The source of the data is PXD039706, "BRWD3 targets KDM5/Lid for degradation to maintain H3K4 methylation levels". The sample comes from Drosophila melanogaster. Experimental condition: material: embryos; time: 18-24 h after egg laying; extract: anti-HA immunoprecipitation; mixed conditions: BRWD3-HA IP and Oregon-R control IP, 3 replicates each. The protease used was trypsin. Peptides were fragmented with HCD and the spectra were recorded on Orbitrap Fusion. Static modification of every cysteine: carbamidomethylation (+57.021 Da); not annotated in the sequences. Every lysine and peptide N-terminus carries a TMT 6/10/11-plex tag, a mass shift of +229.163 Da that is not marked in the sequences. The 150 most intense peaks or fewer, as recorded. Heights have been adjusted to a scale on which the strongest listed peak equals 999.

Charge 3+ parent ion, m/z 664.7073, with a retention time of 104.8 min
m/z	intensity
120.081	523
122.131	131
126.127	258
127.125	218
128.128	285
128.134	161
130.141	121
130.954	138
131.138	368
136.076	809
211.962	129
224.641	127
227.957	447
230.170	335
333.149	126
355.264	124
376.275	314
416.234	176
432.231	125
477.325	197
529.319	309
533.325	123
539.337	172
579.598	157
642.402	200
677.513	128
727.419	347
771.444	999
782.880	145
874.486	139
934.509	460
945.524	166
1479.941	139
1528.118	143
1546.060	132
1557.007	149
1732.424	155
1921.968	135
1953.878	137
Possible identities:
#1 ADILEYLAFSTYK [0.99]
PTMs: only the fixed ones; Error: -1.0 ppm; Intensity explained: 67%; Cleavages seen: 10 of 12; Source protein: procollagen-proline 4-dioxygenase (PH4alphaEFB, Q9VA69); Residues: 214-226; Taxon: Drosophila melanogaster; Neutral mass: 1991.100 Da
Matched peaks:
120.081 imm. F
126.127 reporter
127.125 reporter
128.128 reporter
128.134 reporter
130.141 reporter
131.138 reporter
136.076 imm. Y
230.170 cleaved tag
376.275 y1+
416.234 b2+
529.319 b3+
539.337 y2+
642.402 b4+
727.419 y4+
771.444 b5+
874.486 y5+
934.509 b6+
945.524 y6+